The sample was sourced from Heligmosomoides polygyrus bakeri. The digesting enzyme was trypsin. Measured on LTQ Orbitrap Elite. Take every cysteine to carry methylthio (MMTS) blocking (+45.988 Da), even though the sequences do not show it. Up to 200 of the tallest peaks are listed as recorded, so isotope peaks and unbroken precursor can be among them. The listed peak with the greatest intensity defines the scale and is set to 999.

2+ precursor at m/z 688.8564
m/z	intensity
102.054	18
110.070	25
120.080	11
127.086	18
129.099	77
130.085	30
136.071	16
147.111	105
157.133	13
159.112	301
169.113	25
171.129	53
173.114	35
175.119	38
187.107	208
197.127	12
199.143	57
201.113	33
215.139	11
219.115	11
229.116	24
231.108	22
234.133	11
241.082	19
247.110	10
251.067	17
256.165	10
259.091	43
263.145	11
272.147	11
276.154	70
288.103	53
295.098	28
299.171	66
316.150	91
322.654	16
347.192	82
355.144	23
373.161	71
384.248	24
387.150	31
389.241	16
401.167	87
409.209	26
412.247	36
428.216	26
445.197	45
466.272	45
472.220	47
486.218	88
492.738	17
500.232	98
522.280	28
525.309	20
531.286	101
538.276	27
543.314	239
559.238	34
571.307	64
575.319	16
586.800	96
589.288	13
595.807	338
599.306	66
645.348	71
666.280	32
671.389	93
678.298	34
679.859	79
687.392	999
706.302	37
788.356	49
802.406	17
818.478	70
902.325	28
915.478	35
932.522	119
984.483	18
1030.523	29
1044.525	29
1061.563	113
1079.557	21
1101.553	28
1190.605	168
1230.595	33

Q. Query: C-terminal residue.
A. Lysine [K].

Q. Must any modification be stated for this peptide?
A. No reportable modification.

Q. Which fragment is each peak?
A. 147.111 is y1, 276.154 is y2, 347.192 is y3, 543.314 is y5, 818.478 is y7, 932.522 is y8, 1061.563 is y9, 531.286 is y9++, 1190.605 is y10, 595.807 is y10++, 645.348 is y11++, 187.107 is b2, 316.150 is b3, 445.197 is b4, 559.238 is b5, 706.302 is b6, 1030.523 is b9, 1101.553 is b10, 1230.595 is b11, 130.085 is y1-NH3, 525.309 is y5-H2O, 1044.525 is y9-NH3, 522.280 is y9-H2O++, 586.800 is y10-H2O++, 159.112 is a2, 679.859 is p-H2O++, 197.127 is internal-PV, 241.082 is internal-EE-H2O, 259.091 is internal-EE, 102.054 is immonium E, 120.080 is immonium F

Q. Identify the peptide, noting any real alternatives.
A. SVEENFKPVAEK
Confidence: 99%
Other contenders: nothing close

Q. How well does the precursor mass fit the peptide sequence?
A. theoretical_mz=688.8564; error=-0.1 ppm.

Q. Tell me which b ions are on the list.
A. b2, b3, b4, b5, b6, b9, b10 and b11.